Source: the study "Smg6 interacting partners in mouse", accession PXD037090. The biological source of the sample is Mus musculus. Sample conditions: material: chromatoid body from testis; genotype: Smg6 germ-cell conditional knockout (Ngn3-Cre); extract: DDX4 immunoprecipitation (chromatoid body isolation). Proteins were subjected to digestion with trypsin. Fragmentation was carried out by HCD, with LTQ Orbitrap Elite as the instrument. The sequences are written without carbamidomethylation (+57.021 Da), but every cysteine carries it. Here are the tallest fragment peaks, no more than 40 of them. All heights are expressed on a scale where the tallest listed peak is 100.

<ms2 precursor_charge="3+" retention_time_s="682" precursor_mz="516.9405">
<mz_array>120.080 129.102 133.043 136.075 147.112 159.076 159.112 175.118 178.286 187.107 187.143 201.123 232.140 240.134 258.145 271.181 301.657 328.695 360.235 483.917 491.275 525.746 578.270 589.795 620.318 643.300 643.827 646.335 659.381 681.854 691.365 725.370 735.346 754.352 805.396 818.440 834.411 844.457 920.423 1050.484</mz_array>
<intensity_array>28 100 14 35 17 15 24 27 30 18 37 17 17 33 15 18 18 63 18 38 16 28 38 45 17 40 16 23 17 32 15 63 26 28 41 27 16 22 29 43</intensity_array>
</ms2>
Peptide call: VSALKSEVDEMKGR [confident]
Modifications: none
Molecular formula: C64H113N19O23S
Mass error: +1.2 ppm
Matched intensity: 46%
Protein: Intraflagellar transport protein 81 homolog (Ift81, O35594)
Position in protein: 468-481
Species: Mus musculus
Precursor neutral mass: 1547.800 Da
What each peak is: int. SA 159.076; a2 159.112; y1 175.118; b2 187.107; y2 232.140; b3-H2O 240.134; b3 258.145; y5-H2O++ 301.657; y3 360.235; y13+++ 483.917; y4 491.275; y9++ 525.746; y10++ 589.795; y5 620.318; y11++ 646.335; y12++ 681.854; y13++ 725.370; y6 735.346; y7 834.411; y9 1050.484